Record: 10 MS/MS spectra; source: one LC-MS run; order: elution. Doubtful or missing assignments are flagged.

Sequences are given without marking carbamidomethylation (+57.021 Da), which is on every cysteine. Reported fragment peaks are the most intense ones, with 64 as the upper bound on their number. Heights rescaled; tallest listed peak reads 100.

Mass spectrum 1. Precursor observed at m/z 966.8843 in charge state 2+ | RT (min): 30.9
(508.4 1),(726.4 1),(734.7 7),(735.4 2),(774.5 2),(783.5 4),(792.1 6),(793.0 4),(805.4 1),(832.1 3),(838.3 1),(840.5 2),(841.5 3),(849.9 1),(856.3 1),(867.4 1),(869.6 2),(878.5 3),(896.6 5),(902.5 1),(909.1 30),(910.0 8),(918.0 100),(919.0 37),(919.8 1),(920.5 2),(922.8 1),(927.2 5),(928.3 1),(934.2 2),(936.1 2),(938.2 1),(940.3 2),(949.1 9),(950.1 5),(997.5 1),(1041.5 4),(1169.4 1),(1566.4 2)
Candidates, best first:
#1 HDDGTQS[Phospho]DSENAGAHRR 50%
#2 HDDGTQSDS[Phospho]ENAGAHRR 30%
#3 HDDGT[Phospho]QSDSENAGAHRR 10%
Same sequence; the site is what is uncertain.
Organism: Mus musculus | Observed mass: 1931.754 Da
What each peak is, assuming the first:
y14++ 783.5
y14-H3PO4++ 734.7
y15-H3PO4++ 792.1
y15-H2O++ 832.1
b8-H3PO4 838.3
precursor-H3PO4++ 918.0

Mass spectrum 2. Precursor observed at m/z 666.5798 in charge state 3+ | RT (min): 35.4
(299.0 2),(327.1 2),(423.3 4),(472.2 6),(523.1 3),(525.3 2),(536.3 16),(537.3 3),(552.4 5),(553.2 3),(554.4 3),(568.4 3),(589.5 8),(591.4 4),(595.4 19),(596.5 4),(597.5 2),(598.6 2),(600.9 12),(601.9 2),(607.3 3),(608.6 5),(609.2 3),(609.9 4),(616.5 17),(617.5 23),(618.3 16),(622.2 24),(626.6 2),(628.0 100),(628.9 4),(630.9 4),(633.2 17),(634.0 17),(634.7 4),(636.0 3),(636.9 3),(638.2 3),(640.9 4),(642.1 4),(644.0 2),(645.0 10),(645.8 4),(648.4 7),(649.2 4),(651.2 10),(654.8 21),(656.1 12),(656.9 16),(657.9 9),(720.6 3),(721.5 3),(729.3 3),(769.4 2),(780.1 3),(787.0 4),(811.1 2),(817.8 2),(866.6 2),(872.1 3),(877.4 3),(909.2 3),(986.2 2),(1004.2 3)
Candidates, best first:
#1 EDT[Phospho]DQEEKAS[Phospho]NEDVTK 75%
#2 EDT[Phospho]DQEEKASNEDVT[Phospho]K 25%
Same sequence; the site is what is uncertain.
Organism: Mus musculus | Observed mass: 1996.718 Da
What each peak is, assuming the first:
y5 591.4
y8++ 472.2
y9++ 536.3
y10++ 600.9
y12++ 729.3
y13++ 787.0
y8-H3PO4++ 423.3
y11-H3PO4++ 616.5
b4-H2O 523.1
b5-H2O 651.2
precursor-H3PO4+++ 634.0

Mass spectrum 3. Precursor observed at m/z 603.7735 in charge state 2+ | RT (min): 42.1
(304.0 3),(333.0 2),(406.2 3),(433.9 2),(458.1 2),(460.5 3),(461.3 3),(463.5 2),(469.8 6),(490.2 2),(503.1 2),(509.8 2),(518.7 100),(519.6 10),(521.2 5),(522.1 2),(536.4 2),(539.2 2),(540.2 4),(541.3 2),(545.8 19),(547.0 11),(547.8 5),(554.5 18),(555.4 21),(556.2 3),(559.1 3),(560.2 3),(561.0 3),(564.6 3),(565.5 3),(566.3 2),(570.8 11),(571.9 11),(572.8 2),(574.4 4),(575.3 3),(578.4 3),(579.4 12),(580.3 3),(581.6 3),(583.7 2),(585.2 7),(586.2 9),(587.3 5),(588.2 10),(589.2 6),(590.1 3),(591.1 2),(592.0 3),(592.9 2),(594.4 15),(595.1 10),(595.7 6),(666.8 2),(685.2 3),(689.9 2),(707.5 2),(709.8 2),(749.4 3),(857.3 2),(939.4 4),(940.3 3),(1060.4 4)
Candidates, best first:
#1 LGPPSS[Phospho]PSAADK 70%
#2 LGPPS[Phospho]SPSAADK 20%
#3 LGPPSSPS[Phospho]AADK 5%
Same sequence; the site is what is uncertain.
Organism: Mus musculus | Observed mass: 1205.532 Da
What each peak is, assuming the first:
y3 333.0
y6 588.2
y9 939.4
y10++ 518.7
b11 1060.4
b6-H3PO4 521.2
precursor-H2O++ 594.4
b6-H3PO4 isotope 522.1
y9 isotope 940.3

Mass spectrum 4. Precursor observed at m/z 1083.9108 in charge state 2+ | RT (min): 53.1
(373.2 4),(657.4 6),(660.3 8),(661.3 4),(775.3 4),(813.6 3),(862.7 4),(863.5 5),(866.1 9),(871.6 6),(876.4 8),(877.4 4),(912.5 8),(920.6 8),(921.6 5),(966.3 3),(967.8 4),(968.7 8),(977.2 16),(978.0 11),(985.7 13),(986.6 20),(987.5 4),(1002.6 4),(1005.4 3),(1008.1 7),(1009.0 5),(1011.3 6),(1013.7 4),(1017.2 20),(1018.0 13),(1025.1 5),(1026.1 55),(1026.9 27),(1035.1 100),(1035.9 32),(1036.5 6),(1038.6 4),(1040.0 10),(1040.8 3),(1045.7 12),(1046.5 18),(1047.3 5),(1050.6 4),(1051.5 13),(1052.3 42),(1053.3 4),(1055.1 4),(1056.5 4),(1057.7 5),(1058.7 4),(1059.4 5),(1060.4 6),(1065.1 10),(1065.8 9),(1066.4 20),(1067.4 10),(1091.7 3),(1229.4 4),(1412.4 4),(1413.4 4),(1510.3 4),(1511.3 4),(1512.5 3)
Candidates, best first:
#1 EVVDTLS[Phospho]NGS[Phospho]ETDGDDTPR 85%
#2 EVVDT[Phospho]LSNGS[Phospho]ETDGDDTPR 5%
Same sequence; the site is what is uncertain.
Modified residues: phosphorylation on S7 and phosphorylation on S10 | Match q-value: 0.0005 | Organism: Mus musculus | Observed mass: 2165.807 Da
What each peak is, assuming the first:
y3 373.2
y6 660.3
y7 775.3
y8 876.4
y9 1005.4
y11 1229.4
b6 657.4
y13-H3PO4 1412.4
precursor-H3PO4++ 1035.1
y6 isotope 661.3
y8 isotope 877.4
y13-H3PO4 isotope 1413.4

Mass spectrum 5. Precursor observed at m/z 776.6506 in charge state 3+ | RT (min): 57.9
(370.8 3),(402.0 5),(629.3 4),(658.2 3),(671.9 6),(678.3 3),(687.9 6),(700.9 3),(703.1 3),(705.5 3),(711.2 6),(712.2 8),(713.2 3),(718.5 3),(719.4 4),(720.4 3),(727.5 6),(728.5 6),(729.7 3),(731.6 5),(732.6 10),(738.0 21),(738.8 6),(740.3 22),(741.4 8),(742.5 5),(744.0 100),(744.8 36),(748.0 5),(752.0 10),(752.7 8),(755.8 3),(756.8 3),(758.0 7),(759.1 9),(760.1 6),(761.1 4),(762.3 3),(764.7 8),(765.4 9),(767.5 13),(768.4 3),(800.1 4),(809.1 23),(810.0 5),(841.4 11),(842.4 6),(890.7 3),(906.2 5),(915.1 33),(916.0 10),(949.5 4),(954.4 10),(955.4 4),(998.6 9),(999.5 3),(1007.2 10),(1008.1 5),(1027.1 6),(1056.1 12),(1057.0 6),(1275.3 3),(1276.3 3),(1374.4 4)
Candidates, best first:
#1 GCDS[Phospho]PDPDTSYVLTPHTEEK 98%
Modified residues: phosphorylation on S4 | Organism: Mus musculus | Observed mass: 2326.930 Da
What each peak is:
y6 740.3
y6++ 370.8
y7 841.4
y8 954.4
y12++ 703.1
y16++ 915.1
y17++ 998.6
y18++ 1056.1
b6 712.2
b11 1275.3
b12 1374.4
b18++ 1027.1
y17-H3PO4++ 949.5
b4-H3PO4 402.0
b7-H3PO4 711.2
b8-H2O 906.2
b7 or y14++ 809.1
b9-H2O or y18-H3PO4++ 1007.2
precursor-H3PO4+++ 744.0
b6 isotope 713.2
y6 isotope 741.4
y7 isotope 842.4
y8 isotope 955.4
b11 isotope 1276.3

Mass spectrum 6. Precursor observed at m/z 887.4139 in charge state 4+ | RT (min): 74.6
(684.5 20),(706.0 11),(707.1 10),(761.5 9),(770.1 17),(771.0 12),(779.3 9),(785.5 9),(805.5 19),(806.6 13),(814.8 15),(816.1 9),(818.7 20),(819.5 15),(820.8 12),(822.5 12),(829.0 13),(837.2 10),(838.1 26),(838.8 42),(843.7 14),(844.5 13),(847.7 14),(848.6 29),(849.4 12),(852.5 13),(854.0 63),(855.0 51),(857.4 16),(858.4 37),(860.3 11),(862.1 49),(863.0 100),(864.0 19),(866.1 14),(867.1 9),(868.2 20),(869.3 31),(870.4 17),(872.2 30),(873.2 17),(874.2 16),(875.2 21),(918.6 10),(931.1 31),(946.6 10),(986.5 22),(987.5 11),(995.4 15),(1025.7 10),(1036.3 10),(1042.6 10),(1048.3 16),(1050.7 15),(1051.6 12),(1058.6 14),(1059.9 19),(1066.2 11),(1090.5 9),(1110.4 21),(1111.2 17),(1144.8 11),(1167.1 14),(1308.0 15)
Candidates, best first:
#1 HSGTSPQAS[Phospho]PALLTEEGS[Phospho]PTAPTDPILKPEETK 30%
#2 HSGTS[Phospho]PQASPALLTEEGS[Phospho]PTAPTDPILKPEETK 30%
#3 HS[Phospho]GTSPQASPALLTEEGS[Phospho]PTAPTDPILKPEETK 5%
#4 HSGTSPQAS[Phospho]PALLTEEGSPT[Phospho]APTDPILKPEETK 5%
Same sequence; the site is what is uncertain.
Observed mass: 3545.626 Da
What each peak is, assuming the first:
y17++ 931.1
y21++ 1167.1
y24++ 1308.0
y18++ or b19-H2O++ 995.4
precursor-H3PO4++++ 863.0

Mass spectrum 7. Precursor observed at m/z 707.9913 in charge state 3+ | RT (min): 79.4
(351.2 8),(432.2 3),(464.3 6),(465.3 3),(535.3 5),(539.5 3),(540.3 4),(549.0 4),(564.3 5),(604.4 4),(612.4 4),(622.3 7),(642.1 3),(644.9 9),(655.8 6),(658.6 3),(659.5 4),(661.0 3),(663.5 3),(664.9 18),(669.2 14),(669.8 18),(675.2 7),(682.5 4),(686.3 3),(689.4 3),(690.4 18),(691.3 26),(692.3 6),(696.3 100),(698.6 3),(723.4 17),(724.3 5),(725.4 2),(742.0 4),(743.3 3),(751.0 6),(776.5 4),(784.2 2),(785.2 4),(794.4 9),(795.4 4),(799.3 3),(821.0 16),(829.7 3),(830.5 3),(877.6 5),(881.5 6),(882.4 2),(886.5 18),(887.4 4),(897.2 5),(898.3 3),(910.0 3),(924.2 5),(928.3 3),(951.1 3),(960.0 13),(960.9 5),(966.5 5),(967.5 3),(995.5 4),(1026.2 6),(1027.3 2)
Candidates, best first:
#1 ATLS[Phospho]DSEIETNSATSAIFGK 55%
#2 ATLSDS[Phospho]EIETNSATSAIFGK 25%
#3 AT[Phospho]LSDSEIETNSATSAIFGK 20%
Same sequence; the site is what is uncertain.
Organism: Mus musculus | Observed mass: 2120.952 Da
What each peak is, assuming the first:
y3 351.2
y4 464.3
y5 535.3
y6 622.3
y7 723.4
y8 794.4
y9 881.5
y10 995.5
y13++ 669.8
b7 784.2
b12++ 664.9
b17++ 886.5
b18++ 960.0
b7-H3PO4 686.3
b8-H3PO4 799.3
b9-H3PO4 928.3
b13-H2O++ 691.3
b16-H2O++ 821.0
y7 isotope 724.3
y8 isotope 795.4
y9 isotope 882.4

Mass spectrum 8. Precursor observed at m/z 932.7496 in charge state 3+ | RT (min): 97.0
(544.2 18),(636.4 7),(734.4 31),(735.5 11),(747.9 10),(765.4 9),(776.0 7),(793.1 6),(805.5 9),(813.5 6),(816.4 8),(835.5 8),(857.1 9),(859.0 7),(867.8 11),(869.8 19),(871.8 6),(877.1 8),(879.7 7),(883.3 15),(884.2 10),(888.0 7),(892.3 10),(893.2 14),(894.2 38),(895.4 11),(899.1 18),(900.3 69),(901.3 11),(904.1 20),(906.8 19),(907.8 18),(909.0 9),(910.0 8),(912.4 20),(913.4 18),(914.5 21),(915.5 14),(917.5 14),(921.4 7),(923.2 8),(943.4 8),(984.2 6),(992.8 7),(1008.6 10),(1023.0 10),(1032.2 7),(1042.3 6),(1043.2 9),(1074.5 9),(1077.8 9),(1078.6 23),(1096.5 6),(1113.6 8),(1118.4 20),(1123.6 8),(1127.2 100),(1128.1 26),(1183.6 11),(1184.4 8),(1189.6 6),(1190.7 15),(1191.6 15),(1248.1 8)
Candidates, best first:
#1 SDVEIPATVTAFS[Phospho]FEDDSAPLS[Phospho]PLK 45%
#2 SDVEIPATVT[Phospho]AFSFEDDSAPLS[Phospho]PLK 35%
#3 SDVEIPATVTAFSFEDDS[Phospho]APLS[Phospho]PLK 10%
Same sequence; the site is what is uncertain.
Organism: Mus musculus | Observed mass: 2795.227 Da
What each peak is, assuming the first:
y6 734.4
y7 805.5
y14++ 857.1
y18++ 1043.2
y19++ 1078.6
y20++ 1127.2
y21++ 1183.6
y22++ 1248.1
b5 544.2
b8 813.5
b9 912.4
y6-H3PO4 636.4
b17-H3PO4++ 904.1
y8 or y15++ 892.3
y16-H3PO4++ or b9-H2O 894.2
precursor-H3PO4+++ 900.3
y6 isotope 735.5

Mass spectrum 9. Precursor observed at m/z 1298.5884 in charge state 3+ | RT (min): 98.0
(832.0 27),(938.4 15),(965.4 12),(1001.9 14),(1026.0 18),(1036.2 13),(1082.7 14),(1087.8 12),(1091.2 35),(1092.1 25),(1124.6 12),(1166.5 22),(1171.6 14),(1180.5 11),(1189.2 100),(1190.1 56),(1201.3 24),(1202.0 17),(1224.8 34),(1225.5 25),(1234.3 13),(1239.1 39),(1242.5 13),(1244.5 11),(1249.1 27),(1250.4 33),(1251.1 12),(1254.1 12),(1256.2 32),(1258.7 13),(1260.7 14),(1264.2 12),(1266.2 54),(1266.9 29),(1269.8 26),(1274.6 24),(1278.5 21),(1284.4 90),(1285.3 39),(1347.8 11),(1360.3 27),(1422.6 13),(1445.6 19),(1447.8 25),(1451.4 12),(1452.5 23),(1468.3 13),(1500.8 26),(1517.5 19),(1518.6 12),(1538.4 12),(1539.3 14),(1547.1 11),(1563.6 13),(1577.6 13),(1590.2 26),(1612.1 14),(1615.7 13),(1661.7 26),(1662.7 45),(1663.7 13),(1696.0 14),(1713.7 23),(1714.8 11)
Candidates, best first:
#1 S[Phospho]ITNSTLTSTGSSEAPVSFDGLPLEEEVMEGDGSLEK 20%
#2 SITNS[Phospho]TLTSTGSSEAPVSFDGLPLEEEVMEGDGSLEK 10%
#3 SITNSTLTS[Phospho]TGSSEAPVSFDGLPLEEEVMEGDGSLEK 5%
#4 SITNSTLTSTGS[Phospho]SEAPVSFDGLPLEEEVMEGDGSLEK 5%
Same sequence; the site is what is uncertain.
Observed mass: 3892.743 Da
What each peak is, assuming the first:
y9 965.4
y15 1661.7
y20++ 1091.2
y22++ 1189.2
y23++ 1224.8
b15 1517.5
b17 1713.7
b17-H3PO4 1615.7
precursor-H3PO4+++ 1266.2
b15 isotope 1518.6
b17 isotope 1714.8

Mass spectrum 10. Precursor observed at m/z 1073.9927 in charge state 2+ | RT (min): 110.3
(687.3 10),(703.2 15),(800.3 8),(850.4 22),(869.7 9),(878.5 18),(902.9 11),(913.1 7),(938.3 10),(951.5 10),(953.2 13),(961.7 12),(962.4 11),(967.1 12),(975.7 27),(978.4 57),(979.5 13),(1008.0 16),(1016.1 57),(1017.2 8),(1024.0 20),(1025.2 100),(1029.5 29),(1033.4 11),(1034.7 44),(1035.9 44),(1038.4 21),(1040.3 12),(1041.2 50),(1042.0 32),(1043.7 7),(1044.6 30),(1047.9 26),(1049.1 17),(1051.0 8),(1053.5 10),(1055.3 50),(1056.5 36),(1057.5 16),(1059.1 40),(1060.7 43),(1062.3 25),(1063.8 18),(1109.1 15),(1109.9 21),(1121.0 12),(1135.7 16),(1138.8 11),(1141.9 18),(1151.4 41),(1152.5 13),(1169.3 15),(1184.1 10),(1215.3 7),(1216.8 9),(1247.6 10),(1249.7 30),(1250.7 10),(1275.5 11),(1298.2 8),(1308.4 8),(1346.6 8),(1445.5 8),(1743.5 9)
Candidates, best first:
#1 [Gln->pyro-Glu]-QLS[Phospho]PES[Phospho]LGTLQFGELSLGK 99%
Modified residues: cyclisation to pyroglutamate on the N-terminus, phosphorylation on S3 and phosphorylation on S6 | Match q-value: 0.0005 | Organism: Mus musculus | Observed mass: 2145.971 Da
What each peak is:
y7 703.2
y8 850.4
y9 978.4
y12 1249.7
y16++ 878.5
b10 1169.3
b15 1743.5
y17-H3PO4++ 913.1
b6-H3PO4 687.3
b7-H3PO4 800.3
b8-NH3 938.3
b9-H2O 1038.4
b10-H2O 1151.4
b12-H3PO4 1346.6
precursor-H3PO4++ 1025.2
y9 isotope 979.5
b10-H2O isotope 1152.5
y12 isotope 1250.7

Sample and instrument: The biological source of the sample is Mus musculus. Hippocampus lysed in 2% SDS with protease/phosphatase inhibitors, FASP digestion with LysC/trypsin, C18 desalting, TiO2 phosphopeptide enrichment; 300 ng injected, randomized; NanoAcquity UPLC with Orbitrap Elite LC-MS/MS. Recorded for this sample: material: hippocampus; time: 9 months of age; extract: TiO2-enriched phosphopeptides. Digested with trypsin. Fragmentation by CID; spectra measured on LTQ Orbitrap Elite. Fragment m/z values are accurate only to about 0.5.